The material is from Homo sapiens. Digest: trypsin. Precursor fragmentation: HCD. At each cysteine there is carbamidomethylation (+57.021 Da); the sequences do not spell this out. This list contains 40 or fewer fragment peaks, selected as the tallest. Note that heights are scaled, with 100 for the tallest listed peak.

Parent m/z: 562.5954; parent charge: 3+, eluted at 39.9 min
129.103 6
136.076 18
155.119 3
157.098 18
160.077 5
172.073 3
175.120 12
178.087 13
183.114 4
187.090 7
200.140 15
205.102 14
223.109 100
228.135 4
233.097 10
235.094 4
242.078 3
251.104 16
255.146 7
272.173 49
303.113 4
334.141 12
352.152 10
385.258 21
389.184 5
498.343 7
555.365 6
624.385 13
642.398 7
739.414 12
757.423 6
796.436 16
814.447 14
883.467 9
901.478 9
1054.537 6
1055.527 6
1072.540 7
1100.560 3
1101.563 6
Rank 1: SYTMMGNSGDSGLIPR
ID confidence: 99%
Modifications: none
Molecular formula: C69H112N20O25S2
Calculated mass: 1684.7549 Da
Protein match: Kinesin-like protein KIF16B (KIF16B, Q96L93)
Protein positions: 109-124
Species: Homo sapiens
Neutral mass: 1684.764 Da
Peak annotations: imm(Y) at 136.08, int(GN) at 172.07, y1 at 175.12, a2 at 223.11, b2-18 at 233.10, b2 at 251.10, y2-17 at 255.15, y2 at 272.17, int(MGN) at 303.11, b3-18 at 334.14, b3 at 352.15, y3 at 385.26, y4 at 498.34, y5 at 555.37, y6-18 at 624.39, y6 at 642.40, y7-18 at 739.41, y7 at 757.42, y8-18 at 796.44, y8 at 814.45, y9-18 at 883.47, y9 at 901.48, y11-18 at 1054.54, y11 at 1072.54